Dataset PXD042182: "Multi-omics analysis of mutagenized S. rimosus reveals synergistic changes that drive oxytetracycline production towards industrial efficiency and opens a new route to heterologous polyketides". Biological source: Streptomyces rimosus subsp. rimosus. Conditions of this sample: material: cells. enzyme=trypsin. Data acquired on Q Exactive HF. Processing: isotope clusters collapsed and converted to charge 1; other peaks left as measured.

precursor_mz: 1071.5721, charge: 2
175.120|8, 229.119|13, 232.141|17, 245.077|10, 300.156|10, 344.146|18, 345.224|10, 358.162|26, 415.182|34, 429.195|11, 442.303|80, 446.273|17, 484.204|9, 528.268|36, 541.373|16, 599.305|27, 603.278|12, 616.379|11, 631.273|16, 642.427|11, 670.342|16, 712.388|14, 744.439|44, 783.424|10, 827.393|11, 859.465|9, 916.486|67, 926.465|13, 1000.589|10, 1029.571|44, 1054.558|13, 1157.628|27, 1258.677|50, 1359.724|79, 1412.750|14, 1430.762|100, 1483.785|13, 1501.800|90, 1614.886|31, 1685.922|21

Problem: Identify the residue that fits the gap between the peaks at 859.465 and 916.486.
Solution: They sit 57.021 apart, and that matches glycine (G) (residue mass 57.021).

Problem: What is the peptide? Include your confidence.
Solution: IDEVALAATTQIGDQGLTLGR
Conf.: firm, 99%

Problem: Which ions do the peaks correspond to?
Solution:
- 175.120: y1
- 232.141: y2
- 345.224: y3
- 446.273: y4
- 616.379: y6
- 744.439: y7
- 859.465: y8
- 916.486: y9
- 1029.571: y10
- 1157.628: y11
- 1258.677: y12
- 1359.724: y13
- 1430.762: y14
- 1501.800: y15
- 1614.886: y16
- 1685.922: y17
- 229.119: b2
- 358.162: b3
- 528.268: b5
- 712.388: b7
- 783.424: b8
- 1412.750: y14-H2O
- 1483.785: y15-H2O
- 245.077: internal DE
- 300.156: internal EVA
- 344.146: internal DEV
- 415.182: internal DEVA

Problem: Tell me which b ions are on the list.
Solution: b2, b3, b5, b7 and b8.

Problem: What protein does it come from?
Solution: 3-oxoadipyl-CoA/3-oxo-5,6-dehydrosuberyl-CoA thiolase (paaJ3, A0ABY3YWU4), residues 55 to 75.

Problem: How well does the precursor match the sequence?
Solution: We calculate m/z 1071.5737, so the error is -1.5 ppm.

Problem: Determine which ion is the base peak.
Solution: That's y14 at m/z 1430.762, in other words the last 14 residues (ATTQIGDQGLTLGR), charge 1+.